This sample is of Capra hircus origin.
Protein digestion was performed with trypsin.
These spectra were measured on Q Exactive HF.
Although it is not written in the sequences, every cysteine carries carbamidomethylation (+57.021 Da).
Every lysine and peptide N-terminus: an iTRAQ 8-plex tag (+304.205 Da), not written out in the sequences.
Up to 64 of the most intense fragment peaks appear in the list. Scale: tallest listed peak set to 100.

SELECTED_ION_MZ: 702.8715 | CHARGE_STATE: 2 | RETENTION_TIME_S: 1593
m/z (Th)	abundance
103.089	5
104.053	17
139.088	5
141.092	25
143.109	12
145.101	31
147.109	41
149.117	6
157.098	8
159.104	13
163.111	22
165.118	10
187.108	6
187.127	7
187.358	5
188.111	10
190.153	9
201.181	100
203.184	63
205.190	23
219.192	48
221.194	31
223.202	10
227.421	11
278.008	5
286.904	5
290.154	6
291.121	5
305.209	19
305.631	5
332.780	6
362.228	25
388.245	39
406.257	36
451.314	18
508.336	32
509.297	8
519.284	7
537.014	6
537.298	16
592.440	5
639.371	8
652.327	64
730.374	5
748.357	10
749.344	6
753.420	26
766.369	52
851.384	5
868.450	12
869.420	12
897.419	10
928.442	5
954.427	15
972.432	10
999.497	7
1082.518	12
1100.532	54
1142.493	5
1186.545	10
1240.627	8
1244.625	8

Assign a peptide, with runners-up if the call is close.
{"TMDNMGK": "99%"}

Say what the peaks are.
{"104.053": "imm M", "305.209": "tag ion", "406.257": "b1", "451.314": "y1", "508.336": "y2", "509.297": "a2", "519.284": "b2-H2O", "537.298": "b2", "639.371": "y3", "652.327": "b3", "748.357": "b4-H2O", "749.344": "b4-NH3", "753.420": "y4", "766.369": "b4", "868.450": "y5", "897.419": "b5", "954.427": "b6", "999.497": "y6"}

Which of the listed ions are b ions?
b1, b2, b3, b4, b5 and b6.

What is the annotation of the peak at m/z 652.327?
The ion at m/z 652.327 is b3, corresponding to the first 3 residues (TMD), charge 1+.

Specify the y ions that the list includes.
y1, y2, y3, y4, y5 and y6.

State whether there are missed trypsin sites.
No missed cleavages.